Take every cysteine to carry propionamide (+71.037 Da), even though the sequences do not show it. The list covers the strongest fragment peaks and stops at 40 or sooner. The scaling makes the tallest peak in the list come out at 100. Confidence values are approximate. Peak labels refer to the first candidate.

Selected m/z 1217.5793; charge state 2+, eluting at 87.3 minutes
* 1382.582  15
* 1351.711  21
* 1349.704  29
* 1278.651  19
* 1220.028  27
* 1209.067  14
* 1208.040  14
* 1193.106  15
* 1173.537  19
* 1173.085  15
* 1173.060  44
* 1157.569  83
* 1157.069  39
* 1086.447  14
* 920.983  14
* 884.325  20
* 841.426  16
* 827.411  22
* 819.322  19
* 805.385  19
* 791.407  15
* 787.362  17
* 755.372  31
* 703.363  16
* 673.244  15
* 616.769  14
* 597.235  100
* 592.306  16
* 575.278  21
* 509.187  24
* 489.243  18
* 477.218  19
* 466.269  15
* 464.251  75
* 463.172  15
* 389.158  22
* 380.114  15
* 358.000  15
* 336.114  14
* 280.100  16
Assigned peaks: none made
Peptide matches: unassigned
Observed mass: 2433.144 Da

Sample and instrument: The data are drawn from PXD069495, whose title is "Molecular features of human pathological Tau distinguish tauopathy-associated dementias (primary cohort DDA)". The biological source of the sample is Homo sapiens. Experimental condition: material: cerebral cortex; clinical group: Alzheimer disease; extract: sarkosyl-insoluble fraction. Proteins were subjected to digestion with trypsin. Mass spectrometer: timsTOF Pro.